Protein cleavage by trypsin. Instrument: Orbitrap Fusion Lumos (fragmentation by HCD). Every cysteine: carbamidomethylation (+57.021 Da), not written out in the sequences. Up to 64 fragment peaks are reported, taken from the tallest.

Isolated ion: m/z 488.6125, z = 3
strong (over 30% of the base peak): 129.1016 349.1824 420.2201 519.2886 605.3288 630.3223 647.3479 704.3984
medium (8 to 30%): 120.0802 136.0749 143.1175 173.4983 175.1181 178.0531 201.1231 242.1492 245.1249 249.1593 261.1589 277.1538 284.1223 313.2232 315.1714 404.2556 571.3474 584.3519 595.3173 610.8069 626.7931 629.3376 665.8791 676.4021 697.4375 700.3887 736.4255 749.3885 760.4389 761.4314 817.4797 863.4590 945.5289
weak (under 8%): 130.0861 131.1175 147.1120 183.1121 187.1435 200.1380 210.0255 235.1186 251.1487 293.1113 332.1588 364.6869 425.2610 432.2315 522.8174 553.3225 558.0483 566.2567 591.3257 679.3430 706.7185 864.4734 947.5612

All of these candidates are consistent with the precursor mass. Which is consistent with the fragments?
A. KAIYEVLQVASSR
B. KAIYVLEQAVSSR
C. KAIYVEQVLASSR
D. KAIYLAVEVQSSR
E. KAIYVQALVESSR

The answer is KAIYEVLQVASSR, option A.

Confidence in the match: 0.99
Matched peaks:
ion	m/z
y1 +R	175.1181
y3 +SS	349.1824
y4 +A	420.2201
y5 +V	519.2886
y6 +Q	647.3479
y7 +L	760.4389
b2 +KA	200.1380
b3 +I	313.2232
b5 +YE	605.3288
b6 +V	704.3984
b7 +L	817.4797
b8 +Q	945.5289
y2-NH3	245.1249
y3-NH3	332.1588
y6-H2O	629.3376
y6-NH3	630.3223
y6-H2O 2+	315.1714
b2-NH3	183.1121
a6	676.4021
internal LQ	242.1492
internal IY-CO	249.1593
internal IY	277.1538
internal YE	293.1113
immonium Y	136.0749